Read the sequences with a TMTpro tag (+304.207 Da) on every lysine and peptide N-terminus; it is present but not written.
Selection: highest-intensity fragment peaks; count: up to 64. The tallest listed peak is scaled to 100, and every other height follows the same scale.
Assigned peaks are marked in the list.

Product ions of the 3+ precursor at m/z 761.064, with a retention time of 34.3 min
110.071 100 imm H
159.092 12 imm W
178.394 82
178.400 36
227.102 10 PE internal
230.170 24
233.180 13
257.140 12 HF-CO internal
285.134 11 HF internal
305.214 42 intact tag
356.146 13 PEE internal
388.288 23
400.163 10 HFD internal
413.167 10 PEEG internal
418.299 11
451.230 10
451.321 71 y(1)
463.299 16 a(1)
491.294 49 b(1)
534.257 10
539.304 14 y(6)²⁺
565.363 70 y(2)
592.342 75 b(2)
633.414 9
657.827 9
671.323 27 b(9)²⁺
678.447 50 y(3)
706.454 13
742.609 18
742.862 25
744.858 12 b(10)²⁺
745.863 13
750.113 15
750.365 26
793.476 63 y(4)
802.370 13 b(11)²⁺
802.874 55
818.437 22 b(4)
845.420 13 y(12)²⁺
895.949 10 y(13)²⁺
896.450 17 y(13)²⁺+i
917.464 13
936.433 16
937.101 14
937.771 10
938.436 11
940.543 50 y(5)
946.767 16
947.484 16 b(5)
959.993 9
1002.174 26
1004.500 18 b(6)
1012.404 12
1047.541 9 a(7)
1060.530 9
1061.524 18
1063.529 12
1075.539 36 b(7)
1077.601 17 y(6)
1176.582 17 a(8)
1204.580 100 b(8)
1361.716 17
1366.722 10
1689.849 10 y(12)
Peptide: WTPEEGAEHFDINK (near certain)
Theoretical neutral mass: 2280.1672 Da; Matched intensity: 64%; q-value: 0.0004; Protein: PAB1-binding protein 1 (PBP1, P53297); Location: 192-205; Precursor neutral mass: 2280.170 Da; Order not fixed by the main ion series: P3-E4

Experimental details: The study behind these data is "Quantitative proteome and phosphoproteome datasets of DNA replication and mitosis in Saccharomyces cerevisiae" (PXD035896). The material is from Saccharomyces cerevisiae. Cells harvested by centrifugation, rinsed with 20% TCA, digested, TMT-labelled and multiplexed; proteome and phosphopeptide-enriched fractions analysed on Orbitrap Fusion Lumos and Orbitrap Eclipse. Sample details: strain: W303; material: cells; genotype: wild type; medium: YEPD (yeast extract, peptone, glucose); method: TMT isobaric labelling. The proteins underwent trypsin digestion. Fragmentation: HCD.